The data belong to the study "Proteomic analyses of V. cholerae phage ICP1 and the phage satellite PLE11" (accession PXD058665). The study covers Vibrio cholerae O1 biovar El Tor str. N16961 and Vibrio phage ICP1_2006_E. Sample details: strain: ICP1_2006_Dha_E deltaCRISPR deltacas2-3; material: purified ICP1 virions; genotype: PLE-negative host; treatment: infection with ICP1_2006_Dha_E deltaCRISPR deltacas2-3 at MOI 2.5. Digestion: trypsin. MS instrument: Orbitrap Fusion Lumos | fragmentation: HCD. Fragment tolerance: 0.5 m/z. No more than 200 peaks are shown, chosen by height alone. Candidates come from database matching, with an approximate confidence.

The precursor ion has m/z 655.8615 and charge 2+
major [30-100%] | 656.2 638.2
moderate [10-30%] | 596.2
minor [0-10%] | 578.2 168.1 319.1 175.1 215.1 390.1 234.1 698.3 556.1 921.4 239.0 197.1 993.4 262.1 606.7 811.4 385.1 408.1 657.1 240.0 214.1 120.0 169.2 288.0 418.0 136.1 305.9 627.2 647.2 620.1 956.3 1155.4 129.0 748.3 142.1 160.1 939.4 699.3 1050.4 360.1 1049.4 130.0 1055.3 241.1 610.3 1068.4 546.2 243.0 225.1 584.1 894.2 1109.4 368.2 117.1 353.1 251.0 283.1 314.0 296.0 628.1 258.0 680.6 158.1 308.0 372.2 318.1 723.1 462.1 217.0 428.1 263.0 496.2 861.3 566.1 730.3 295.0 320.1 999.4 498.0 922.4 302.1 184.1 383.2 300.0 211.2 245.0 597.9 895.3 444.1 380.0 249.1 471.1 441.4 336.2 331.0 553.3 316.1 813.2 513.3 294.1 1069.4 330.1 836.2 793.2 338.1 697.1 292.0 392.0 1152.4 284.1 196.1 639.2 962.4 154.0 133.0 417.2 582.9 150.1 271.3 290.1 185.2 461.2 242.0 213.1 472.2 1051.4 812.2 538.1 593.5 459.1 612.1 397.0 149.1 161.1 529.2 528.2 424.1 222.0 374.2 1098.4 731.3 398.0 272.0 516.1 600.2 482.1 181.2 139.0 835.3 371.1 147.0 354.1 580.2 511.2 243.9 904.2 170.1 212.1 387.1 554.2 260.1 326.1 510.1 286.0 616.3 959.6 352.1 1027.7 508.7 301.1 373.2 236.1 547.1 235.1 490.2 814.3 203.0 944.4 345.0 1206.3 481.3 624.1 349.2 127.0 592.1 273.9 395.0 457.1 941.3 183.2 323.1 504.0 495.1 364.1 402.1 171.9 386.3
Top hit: ELEQLANQPIR [99%]
Elemental formula: C56H95N17O19
Calculated mass: 1309.6990 Da
Error: +7.2 ppm
Bonds covered: 8 of 10
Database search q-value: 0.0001
Precursor neutral mass: 1309.708 Da
Peak labels: 158.1 y1-NH3+ | 175.1 y1+ | 215.1 a2+ | 225.1 b2-H2O+ | 243.0 b2+ | 288.0 y2+ | 368.2 y3-NH3+ | 372.2 b3+ | 385.1 y3+ | 386.3 y3+ M+1 | 596.2 b5-NH3+ | 610.3 y5-NH3+ | 627.2 y5+ | 628.1 y5+ M+1 | 698.3 y6+ | 699.3 y6+ M+1 | 811.4 y7+ | 939.4 y8+ | 1068.4 y9+ | 1069.4 y9+ M+1